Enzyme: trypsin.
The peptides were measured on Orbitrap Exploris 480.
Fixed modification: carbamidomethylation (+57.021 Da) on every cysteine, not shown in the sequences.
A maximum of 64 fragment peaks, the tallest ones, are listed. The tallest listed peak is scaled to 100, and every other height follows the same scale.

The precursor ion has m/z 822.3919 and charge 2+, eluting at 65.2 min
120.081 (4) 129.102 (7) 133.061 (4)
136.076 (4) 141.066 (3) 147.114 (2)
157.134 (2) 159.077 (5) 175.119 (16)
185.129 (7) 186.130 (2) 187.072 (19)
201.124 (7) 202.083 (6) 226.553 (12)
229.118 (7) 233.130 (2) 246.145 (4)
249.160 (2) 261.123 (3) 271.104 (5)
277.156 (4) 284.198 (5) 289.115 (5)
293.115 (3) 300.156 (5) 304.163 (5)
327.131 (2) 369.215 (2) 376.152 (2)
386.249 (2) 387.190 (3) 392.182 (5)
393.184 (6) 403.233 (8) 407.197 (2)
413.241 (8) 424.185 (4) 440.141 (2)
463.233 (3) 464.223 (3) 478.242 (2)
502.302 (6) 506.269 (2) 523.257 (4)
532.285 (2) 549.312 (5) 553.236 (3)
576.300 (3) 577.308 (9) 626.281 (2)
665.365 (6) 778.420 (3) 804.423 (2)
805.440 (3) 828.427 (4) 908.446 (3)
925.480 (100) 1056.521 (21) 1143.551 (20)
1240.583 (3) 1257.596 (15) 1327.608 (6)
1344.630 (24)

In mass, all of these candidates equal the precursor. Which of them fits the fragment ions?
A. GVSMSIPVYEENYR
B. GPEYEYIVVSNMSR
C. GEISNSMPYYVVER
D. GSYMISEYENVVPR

C

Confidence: 0.99
What each peak is: 925.480 (y7); 1344.630 (y11); 1056.521 (y8); 1143.551 (y9); 187.072 (b2); 175.119 (y1); 1257.596 (y10); 403.233 (y3); 229.118 (int(VE)); 201.124 (int(IS)); 502.302 (y4); 665.365 (y5); 202.083 (int(SN)); 1327.608 (y11-17); 271.104 (int(SNS-18)); 289.115 (int(SNS)); 159.077 (a2); 300.156 (b3); 304.163 (y2); 136.076 (Y immonium); 828.427 (y6); 424.185 (int(PYY)); 523.257 (int(PYYV)); 261.123 (int(PY)); 387.190 (b4); 908.446 (y7-17); 233.130 (int(PY-28))